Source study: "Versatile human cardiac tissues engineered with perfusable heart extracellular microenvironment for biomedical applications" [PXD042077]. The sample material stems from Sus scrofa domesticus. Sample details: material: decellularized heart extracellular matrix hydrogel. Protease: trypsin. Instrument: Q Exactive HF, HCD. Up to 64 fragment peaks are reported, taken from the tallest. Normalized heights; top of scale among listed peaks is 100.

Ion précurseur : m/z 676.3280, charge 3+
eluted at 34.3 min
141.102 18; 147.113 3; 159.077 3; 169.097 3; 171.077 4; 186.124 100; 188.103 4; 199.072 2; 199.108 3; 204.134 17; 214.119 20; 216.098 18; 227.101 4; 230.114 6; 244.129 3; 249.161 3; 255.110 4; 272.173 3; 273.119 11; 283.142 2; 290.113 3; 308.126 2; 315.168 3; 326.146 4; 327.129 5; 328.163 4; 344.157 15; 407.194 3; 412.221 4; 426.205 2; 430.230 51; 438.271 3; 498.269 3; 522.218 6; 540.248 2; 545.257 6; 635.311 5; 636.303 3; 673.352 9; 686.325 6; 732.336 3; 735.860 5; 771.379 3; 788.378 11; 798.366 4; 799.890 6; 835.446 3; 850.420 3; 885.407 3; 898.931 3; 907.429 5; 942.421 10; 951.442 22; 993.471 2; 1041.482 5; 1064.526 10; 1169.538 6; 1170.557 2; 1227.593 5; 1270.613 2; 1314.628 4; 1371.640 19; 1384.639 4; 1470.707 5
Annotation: 147.113 is y1 | 159.077 is int. TG | 186.124 is a2 | 188.103 is int. NT-CO | 199.108 is int. PE-CO | 204.134 is y2 | 214.119 is b2 | 216.098 is int. NT | 227.101 is int. PE | 230.114 is int. TGA | 244.129 is int. DK | 255.110 is int. NTG-H2O | 273.119 is int. NTG | 290.113 is int. GSY-H2O | 308.126 is int. GSY | 315.168 is y3-H2O | 328.163 is b3 | 344.157 is int. NTGA | 407.194 is int. YDK | 412.221 is y4-H2O | 430.230 is y4 | 522.218 is int. YDKD | 545.257 is y5 | 673.352 is y6 | 686.325 is y12²⁺ | 735.860 is y13²⁺ | 771.379 is y14²⁺ | 788.378 is y7 | 799.890 is y15²⁺ | 850.420 is y16²⁺ | 907.429 is y17²⁺ | 951.442 is y8 | 1064.526 is y9 | 1227.593 is y10 | 1314.628 is y11 | 1371.640 is y12 | 1470.707 is y13
Ranking: {"(cam)-GVNTGAVGSYIYDKDPEGK": "65%", "none of these": "35%"}
Neutral mass: 2025.962 Da